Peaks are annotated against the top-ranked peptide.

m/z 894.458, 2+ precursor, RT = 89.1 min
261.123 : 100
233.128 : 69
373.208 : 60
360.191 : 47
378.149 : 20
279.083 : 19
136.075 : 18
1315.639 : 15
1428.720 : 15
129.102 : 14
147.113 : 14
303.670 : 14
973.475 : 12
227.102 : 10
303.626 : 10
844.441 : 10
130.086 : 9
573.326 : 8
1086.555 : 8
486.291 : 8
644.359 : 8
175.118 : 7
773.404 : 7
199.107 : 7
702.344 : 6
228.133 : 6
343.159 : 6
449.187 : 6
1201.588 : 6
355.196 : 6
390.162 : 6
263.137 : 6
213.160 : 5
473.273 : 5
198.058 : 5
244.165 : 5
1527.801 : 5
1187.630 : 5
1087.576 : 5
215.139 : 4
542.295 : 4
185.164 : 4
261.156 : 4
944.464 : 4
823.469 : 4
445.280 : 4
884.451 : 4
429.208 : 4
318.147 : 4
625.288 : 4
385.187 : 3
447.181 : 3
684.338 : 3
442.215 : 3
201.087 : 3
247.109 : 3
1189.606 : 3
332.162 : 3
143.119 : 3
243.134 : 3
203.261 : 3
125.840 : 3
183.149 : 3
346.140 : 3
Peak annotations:
261.123	b(2)
233.128	a(2)
373.208	y(3)
360.191	b(3)
136.075	imm(Y)
1315.639	y(12)
1428.720	y(13)
129.102	y(1)-H2O
147.113	y(1)
973.475	y(9)
227.102	int PE
844.441	y(8)
130.086	y(1)-NH3
573.326	y(5)
1086.555	y(10)
486.291	y(4)
644.359	y(6)
773.404	y(7)
199.107	int PE-CO
702.344	b(6)
228.133	int LN
343.159	int LND
1201.588	y(11)
355.196	y(3)-H2O
263.137	int YV
213.160	int VL
473.273	b(4)
1527.801	y(14)
215.139	int LE-CO
185.164	int VL-CO
944.464	b(8)
445.280	a(4)
684.338	b(6)-H2O
201.087	int EA
243.134	int LE
Plausible peptides:
  PYVLNDLEAEASLPEK (99%)
Mods: none
Elemental formula: C80H126N18O28
Calculated monoisotopic mass: 1786.8989 Da
Protein match: Nucleolar protein 16 (NOP16, Q9Y3C1)
Position in protein: 91-106

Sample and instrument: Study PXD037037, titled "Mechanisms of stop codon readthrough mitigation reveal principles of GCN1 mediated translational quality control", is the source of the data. Organisms in this study: Caenorhabditis elegans and Homo sapiens. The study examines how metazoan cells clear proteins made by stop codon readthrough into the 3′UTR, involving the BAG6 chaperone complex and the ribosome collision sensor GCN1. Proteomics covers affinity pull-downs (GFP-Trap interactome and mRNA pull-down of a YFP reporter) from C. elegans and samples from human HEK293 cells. Digested with trypsin. The measurements used Q Exactive HF as the mass spectrometer and HCD for fragmentation.